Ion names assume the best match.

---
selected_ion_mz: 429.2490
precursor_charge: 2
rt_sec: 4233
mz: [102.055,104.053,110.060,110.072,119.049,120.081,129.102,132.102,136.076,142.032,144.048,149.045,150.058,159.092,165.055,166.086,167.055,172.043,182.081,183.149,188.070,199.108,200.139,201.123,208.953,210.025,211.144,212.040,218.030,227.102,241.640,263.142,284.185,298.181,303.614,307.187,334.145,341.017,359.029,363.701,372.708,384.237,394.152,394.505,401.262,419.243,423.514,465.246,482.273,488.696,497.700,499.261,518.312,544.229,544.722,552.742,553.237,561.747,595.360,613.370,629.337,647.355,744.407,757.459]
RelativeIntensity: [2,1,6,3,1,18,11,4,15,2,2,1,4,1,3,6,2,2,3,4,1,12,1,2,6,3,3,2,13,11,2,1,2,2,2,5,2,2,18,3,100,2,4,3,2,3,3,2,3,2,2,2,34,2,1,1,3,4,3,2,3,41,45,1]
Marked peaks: y1 +M (150.058), y2 +I (263.142), y3 +R (419.243), y4 +V (518.312), y5 +E (647.355), y6 +P (744.407), y6^2 (372.708), b2 +IP (211.144), b5 +EVR (595.360), b5^2 (298.181), y5-H2O (629.337), y6-H2O^2 (363.701), a2 (183.149), internal PE-CO (199.108), internal PE (227.102), internal PEVR (482.273), imm(E) (102.055), imm(M) (104.053)
Sequence: IPEVRIM
Reliability: near certain, 99%
Modified residues: none
Calculated monoisotopic mass: 856.4841 Da
Explained intensity: 61%
Protein: Dynactin subunit 4 (DCTN4, Q9UJW0)
Residues: 306-312
Specificity: one end was not made by the enzyme
Order not shown by the fragments: none

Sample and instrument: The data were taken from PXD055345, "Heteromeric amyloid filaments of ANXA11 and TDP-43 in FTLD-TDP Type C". The sample under study is from Homo sapiens. Experimental condition: material: prefrontal cortex, sarkosyl-insoluble filament extract; clinical group: FTLD-TDP type C; extract: sarkosyl-insoluble, chymotrypsin digest; fraction: 3. Digestion of the proteins employed chymotrypsin. Instrument used: Q Exactive Plus. Fragmentation used: HCD.